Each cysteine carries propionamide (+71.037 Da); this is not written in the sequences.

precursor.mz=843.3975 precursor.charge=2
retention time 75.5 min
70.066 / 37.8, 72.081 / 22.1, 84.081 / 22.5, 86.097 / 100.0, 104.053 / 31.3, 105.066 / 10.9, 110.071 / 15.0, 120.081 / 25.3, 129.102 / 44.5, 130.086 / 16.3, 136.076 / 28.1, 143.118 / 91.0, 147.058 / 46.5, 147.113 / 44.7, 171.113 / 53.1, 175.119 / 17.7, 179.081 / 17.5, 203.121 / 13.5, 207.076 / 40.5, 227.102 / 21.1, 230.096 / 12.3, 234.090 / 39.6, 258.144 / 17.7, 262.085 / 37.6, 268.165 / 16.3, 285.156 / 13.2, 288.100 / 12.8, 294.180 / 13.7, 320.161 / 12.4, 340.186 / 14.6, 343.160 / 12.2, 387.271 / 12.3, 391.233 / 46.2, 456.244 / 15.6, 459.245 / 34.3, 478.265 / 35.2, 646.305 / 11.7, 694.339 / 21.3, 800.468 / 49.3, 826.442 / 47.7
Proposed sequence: GISCMNTTLSESPFK (confidence 0.99)
Elemental formula: C71H116N18O25S2 | Monoisotopic mass: 1684.7800 Da | Cleavages seen: 7 of 14 | Source protein: Inorganic pyrophosphatase (PPA1, Q15181) | Residues: 239-253 | Organism: Homo sapiens | Order taken from the database: G1-I2, C4-L9, S10-E11
Identified fragments: Imm-P 70.066; Imm-K-NH3 84.081; Imm-L/I 86.097; Imm-M 104.053; Imm-F 120.081; y1-H2O 129.102; y1-NH3 130.086; a2 143.118; y1 147.113; b2 171.113; int SC-CO 234.090; b3 258.144; int SC 262.085; y2 294.180; y3 391.233; y4 478.265; y6 694.339

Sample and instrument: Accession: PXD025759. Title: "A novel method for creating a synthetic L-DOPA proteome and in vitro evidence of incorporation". The sample derives from Homo sapiens. Recorded for this sample: strain: SH-SY5Y; material: cell lysate tryptic digest (pooled, untreated cells); treatment: none (unconverted control digest); dose: none. Proteins were cut into peptides with trypsin. Instrument of acquisition: Q Exactive.